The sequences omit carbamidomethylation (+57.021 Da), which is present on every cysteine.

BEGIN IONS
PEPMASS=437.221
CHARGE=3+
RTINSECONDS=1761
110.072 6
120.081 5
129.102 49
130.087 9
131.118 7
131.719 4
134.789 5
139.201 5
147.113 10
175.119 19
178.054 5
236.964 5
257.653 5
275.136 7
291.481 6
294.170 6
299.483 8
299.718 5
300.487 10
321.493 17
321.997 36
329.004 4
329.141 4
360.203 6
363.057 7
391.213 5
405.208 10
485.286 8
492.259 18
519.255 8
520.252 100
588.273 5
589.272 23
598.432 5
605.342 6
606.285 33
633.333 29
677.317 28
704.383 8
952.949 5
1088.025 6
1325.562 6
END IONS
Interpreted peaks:
175.119: y(1) +R
405.208: y(3) +TE
519.255: y(4) +N
606.285: y(5) +S
677.317: y(6) +A
391.213: b(3) +RFS
520.252: b(4) +E
633.333: b(5) +I
704.383: b(6) +A
588.273: y(5)-H2O
492.259: a(4)
605.342: a(5)
120.081: imm(F)
Peptide candidates:
1. RFSEIASNTER (very high)
Molecular formula: C54H88N18O20
Monoisotopic mass: 1308.6422 Da
Intensity explained: 49%
Backbone bonds with an ion: 7 of 10
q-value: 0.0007
Protein match: Chitinase-3-like protein 1 (Chi3l1, Q61362)
Location: 114-124

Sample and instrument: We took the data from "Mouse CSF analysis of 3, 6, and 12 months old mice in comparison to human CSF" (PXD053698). The study's record names Homo sapiens and Mus musculus. Proteins were cut into peptides with trypsin. Fragmentation by HCD; spectra measured on Q Exactive.